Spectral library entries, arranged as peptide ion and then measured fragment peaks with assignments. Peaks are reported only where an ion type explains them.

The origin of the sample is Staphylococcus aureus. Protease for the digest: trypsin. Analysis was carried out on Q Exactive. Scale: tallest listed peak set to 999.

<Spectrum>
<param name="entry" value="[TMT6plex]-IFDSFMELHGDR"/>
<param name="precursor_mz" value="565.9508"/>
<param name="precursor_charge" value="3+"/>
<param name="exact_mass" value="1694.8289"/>
<msms>
<peak mass="102.055" intensity="130" ion="imm. E"/>
<peak mass="104.053" intensity="378" ion="imm. M"/>
<peak mass="110.072" intensity="502" ion="imm. H"/>
<peak mass="112.087" intensity="40" ion="imm. R-NH3"/>
<peak mass="120.081" intensity="999" ion="imm. F"/>
<peak mass="158.092" intensity="51" ion="y1-NH3"/>
<peak mass="175.119" intensity="418" ion="y1"/>
<peak mass="195.088" intensity="74" ion="internal HG"/>
<peak mass="223.155" intensity="25" ion="internal LH-CO"/>
<peak mass="230.170" intensity="202" ion="tag ion"/>
<peak mass="233.096" intensity="25" ion="internal ME-CO"/>
<peak mass="251.150" intensity="78" ion="internal LH"/>
<peak mass="261.090" intensity="55" ion="internal ME"/>
<peak mass="290.146" intensity="24" ion="y2"/>
<peak mass="310.115" intensity="45" ion="internal HGD"/>
<peak mass="315.260" intensity="87" ion="a1"/>
<peak mass="330.141" intensity="30" ion="y3-NH3"/>
<peak mass="343.254" intensity="197" ion="b1"/>
<peak mass="347.167" intensity="337" ion="y3"/>
<peak mass="362.182" intensity="39" ion="internal ELH-H2O"/>
<peak mass="380.193" intensity="35" ion="internal ELH"/>
<peak mass="466.215" intensity="21" ion="y4-H2O"/>
<peak mass="467.199" intensity="72" ion="y4-NH3"/>
<peak mass="484.226" intensity="736" ion="y4"/>
<peak mass="597.311" intensity="329" ion="y5"/>
<peak mass="605.350" intensity="645" ion="b3"/>
<peak mass="664.387" intensity="64" ion="a4"/>
<peak mass="674.371" intensity="161" ion="b4-H2O"/>
<peak mass="692.382" intensity="572" ion="b4"/>
<peak mass="708.343" intensity="101" ion="y6-H2O"/>
<peak mass="726.353" intensity="238" ion="y6"/>
<peak mass="811.455" intensity="211" ion="a5"/>
<peak mass="821.440" intensity="78" ion="b5-H2O"/>
<peak mass="839.450" intensity="395" ion="b5"/>
<peak mass="857.393" intensity="180" ion="y7"/>
<peak mass="942.496" intensity="38" ion="a6"/>
<peak mass="970.490" intensity="133" ion="b6"/>
<peak mass="1004.458" intensity="22" ion="y8"/>
<peak mass="1071.541" intensity="29" ion="a7"/>
<peak mass="1099.534" intensity="118" ion="b7"/>
</msms>
</Spectrum>
Reliability: 99%

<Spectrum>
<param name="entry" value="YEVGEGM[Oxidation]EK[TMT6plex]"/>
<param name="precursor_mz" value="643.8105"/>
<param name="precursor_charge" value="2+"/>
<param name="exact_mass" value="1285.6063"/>
<msms>
<peak mass="102.056" intensity="123" ion="imm. E"/>
<peak mass="136.076" intensity="804" ion="imm. Y"/>
<peak mass="157.097" intensity="122" ion="internal VG"/>
<peak mass="159.077" intensity="39" ion="internal GE-CO"/>
<peak mass="187.071" intensity="159" ion="internal GE"/>
<peak mass="205.064" intensity="47" ion="internal GM[Oxidation]"/>
<peak mass="230.170" intensity="277" ion="tag ion"/>
<peak mass="244.093" intensity="87" ion="internal GEG"/>
<peak mass="265.118" intensity="841" ion="a2"/>
<peak mass="286.140" intensity="77" ion="internal EVG"/>
<peak mass="293.113" intensity="999" ion="b2"/>
<peak mass="355.191" intensity="59" ion="y4²⁺"/>
<peak mass="376.276" intensity="467" ion="y1"/>
<peak mass="391.127" intensity="28" ion="internal GEGM[Oxidation]"/>
<peak mass="392.182" intensity="28" ion="b3"/>
<peak mass="416.224" intensity="65" ion="y6-CH4SO²⁺"/>
<peak mass="439.218" intensity="23" ion="y6-H2O²⁺"/>
<peak mass="448.223" intensity="30" ion="y6²⁺"/>
<peak mass="449.203" intensity="25" ion="b4"/>
<peak mass="465.759" intensity="35" ion="y7-CH4SO²⁺"/>
<peak mass="487.308" intensity="86" ion="y2-H2O"/>
<peak mass="488.751" intensity="23" ion="y7-H2O²⁺"/>
<peak mass="497.758" intensity="42" ion="y7²⁺"/>
<peak mass="505.318" intensity="494" ion="y2"/>
<peak mass="588.356" intensity="162" ion="y3-CH4SO"/>
<peak mass="652.354" intensity="117" ion="y3"/>
<peak mass="709.375" intensity="340" ion="y4"/>
<peak mass="774.419" intensity="172" ion="y5-CH4SO"/>
<peak mass="831.441" intensity="714" ion="y6-CH4SO"/>
<peak mass="838.417" intensity="69" ion="y5"/>
<peak mass="895.439" intensity="293" ion="y6"/>
<peak mass="930.510" intensity="281" ion="y7-CH4SO"/>
<peak mass="994.507" intensity="75" ion="y7"/>
</msms>
</Spectrum>
Reliability: 99%

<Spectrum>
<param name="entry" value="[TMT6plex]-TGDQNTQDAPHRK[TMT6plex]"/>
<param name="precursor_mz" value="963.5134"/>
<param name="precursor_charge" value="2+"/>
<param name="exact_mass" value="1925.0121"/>
<msms>
<peak mass="230.170" intensity="467" ion="tag ion"/>
<peak mass="303.223" intensity="63" ion="a1"/>
<peak mass="331.217" intensity="160" ion="b1"/>
<peak mass="376.276" intensity="195" ion="y1"/>
<peak mass="462.257" intensity="60" ion="internal APHR"/>
<peak mass="503.266" intensity="654" ion="b3"/>
<peak mass="532.375" intensity="100" ion="y2"/>
<peak mass="631.325" intensity="82" ion="b4"/>
<peak mass="648.354" intensity="39" ion="y9²⁺"/>
<peak mass="652.409" intensity="37" ion="y3-NH3"/>
<peak mass="712.382" intensity="62" ion="y10²⁺"/>
<peak mass="745.367" intensity="83" ion="b5"/>
<peak mass="749.459" intensity="108" ion="y4-NH3"/>
<peak mass="766.488" intensity="217" ion="y4"/>
<peak mass="775.876" intensity="34" ion="b12²⁺"/>
<peak mass="820.500" intensity="140" ion="y5-NH3"/>
<peak mass="837.525" intensity="999" ion="y5"/>
<peak mass="846.417" intensity="59" ion="b6"/>
<peak mass="935.531" intensity="42" ion="y6-NH3"/>
<peak mass="952.549" intensity="47" ion="y6"/>
<peak mass="955.007" intensity="373" ion="parent-NH3²⁺"/>
<peak mass="955.500" intensity="816" ion="parent-NH3²⁺ 13C"/>
<peak mass="974.472" intensity="50" ion="b7"/>
<peak mass="1072.482" intensity="77" ion="b8-NH3"/>
<peak mass="1089.501" intensity="697" ion="b8"/>
<peak mass="1160.537" intensity="85" ion="b9"/>
<peak mass="1181.666" intensity="31" ion="y8"/>
<peak mass="1406.742" intensity="126" ion="y10-NH3"/>
<peak mass="1423.760" intensity="86" ion="y10"/>
</msms>
</Spectrum>
Reliability: 99%

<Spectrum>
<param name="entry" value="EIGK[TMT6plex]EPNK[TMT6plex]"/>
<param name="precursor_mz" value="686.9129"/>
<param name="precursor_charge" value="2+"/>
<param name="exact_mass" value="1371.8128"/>
<msms>
<peak mass="215.139" intensity="93" ion="a2"/>
<peak mass="230.170" intensity="738" ion="tag ion"/>
<peak mass="376.275" intensity="198" ion="y1"/>
<peak mass="473.292" intensity="35" ion="y2-NH3"/>
<peak mass="490.318" intensity="54" ion="y2"/>
<peak mass="537.340" intensity="81" ion="y5²⁺"/>
<peak mass="544.328" intensity="38" ion="internal GK[TMT6plex]E"/>
<peak mass="569.360" intensity="24" ion="y3-H2O"/>
<peak mass="587.371" intensity="999" ion="y3"/>
<peak mass="629.418" intensity="90" ion="a4"/>
<peak mass="657.413" intensity="291" ion="b4"/>
<peak mass="698.403" intensity="81" ion="y4-H2O"/>
<peak mass="716.413" intensity="192" ion="y4"/>
<peak mass="758.460" intensity="173" ion="a5"/>
<peak mass="768.443" intensity="77" ion="b5-H2O"/>
<peak mass="786.455" intensity="578" ion="b5"/>
<peak mass="979.537" intensity="27" ion="b7-H2O"/>
<peak mass="997.552" intensity="95" ion="b7"/>
<peak mass="1130.693" intensity="497" ion="y6"/>
<peak mass="1243.777" intensity="211" ion="y7"/>
</msms>
</Spectrum>
Reliability: 99%

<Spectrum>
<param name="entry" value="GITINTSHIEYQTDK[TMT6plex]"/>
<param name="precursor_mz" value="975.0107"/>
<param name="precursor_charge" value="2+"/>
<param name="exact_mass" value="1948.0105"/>
<msms>
<peak mass="110.071" intensity="290" ion="imm. H"/>
<peak mass="143.118" intensity="200" ion="a2"/>
<peak mass="171.113" intensity="298" ion="b2"/>
<peak mass="187.144" intensity="144" ion="internal IT-CO"/>
<peak mass="215.139" intensity="110" ion="internal IT"/>
<peak mass="216.098" intensity="110" ion="internal NT"/>
<peak mass="223.155" intensity="127" ion="internal HI-CO"/>
<peak mass="225.098" intensity="140" ion="internal SH"/>
<peak mass="230.170" intensity="557" ion="tag ion"/>
<peak mass="251.150" intensity="115" ion="internal HI"/>
<peak mass="254.150" intensity="344" ion="b3-H2O"/>
<peak mass="272.160" intensity="519" ion="b3"/>
<peak mass="308.135" intensity="36" ion="internal TSH-H2O"/>
<peak mass="326.145" intensity="79" ion="internal TSH"/>
<peak mass="329.181" intensity="100" ion="internal TIN"/>
<peak mass="338.182" intensity="87" ion="internal SHI"/>
<peak mass="362.182" intensity="71" ion="internal HIE-H2O"/>
<peak mass="367.234" intensity="117" ion="b4-H2O"/>
<peak mass="376.275" intensity="999" ion="y1"/>
<peak mass="380.192" intensity="55" ion="internal HIE"/>
<peak mass="440.188" intensity="104" ion="internal NTSH"/>
<peak mass="467.225" intensity="55" ion="internal SHIE"/>
<peak mass="491.302" intensity="238" ion="y2"/>
<peak mass="592.350" intensity="388" ion="y3"/>
<peak mass="669.355" intensity="35" ion="b7-H2O"/>
<peak mass="702.398" intensity="65" ion="y4-H2O"/>
<peak mass="720.408" intensity="355" ion="y4"/>
<peak mass="796.430" intensity="113" ion="a8"/>
<peak mass="806.415" intensity="135" ion="b8-H2O"/>
<peak mass="824.425" intensity="153" ion="b8"/>
<peak mass="883.471" intensity="546" ion="y5"/>
<peak mass="909.513" intensity="58" ion="a9"/>
<peak mass="937.509" intensity="104" ion="b9"/>
<peak mass="994.503" intensity="147" ion="y6-H2O"/>
<peak mass="1012.514" intensity="792" ion="y6"/>
<peak mass="1066.550" intensity="60" ion="b10"/>
<peak mass="1125.598" intensity="445" ion="y7"/>
<peak mass="1262.656" intensity="92" ion="y8"/>
<peak mass="1349.688" intensity="136" ion="y9"/>
<peak mass="1450.735" intensity="50" ion="y10"/>
<peak mass="1547.759" intensity="67" ion="y11-NH3"/>
<peak mass="1564.781" intensity="95" ion="y11"/>
<peak mass="1565.783" intensity="166" ion="y11 13C"/>
</msms>
</Spectrum>
Reliability: 99%